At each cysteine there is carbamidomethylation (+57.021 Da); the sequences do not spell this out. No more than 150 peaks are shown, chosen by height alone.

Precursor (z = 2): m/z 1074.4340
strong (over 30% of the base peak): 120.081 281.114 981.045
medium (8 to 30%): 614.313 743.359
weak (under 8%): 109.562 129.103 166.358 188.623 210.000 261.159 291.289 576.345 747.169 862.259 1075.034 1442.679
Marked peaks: 120.08 imm F, 281.11 y2, 614.31 b5, 743.36 b6, 261.16 internal LF
Peptide call: KQEVEEEEDDDM[Oxidation]GFGLFD (prob. 60%)
Observed mass: 2146.853 Da

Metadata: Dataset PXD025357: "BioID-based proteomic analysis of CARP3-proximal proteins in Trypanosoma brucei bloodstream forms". The sample was taken from Trypanosoma brucei. Recorded for this sample: material: cells; time: bloodstream form. Digestion was done with trypsin. Instrument for these spectra: Q Exactive. Peaks come from MaxQuant's processed lists, in which most multiply charged fragments are given as 1+.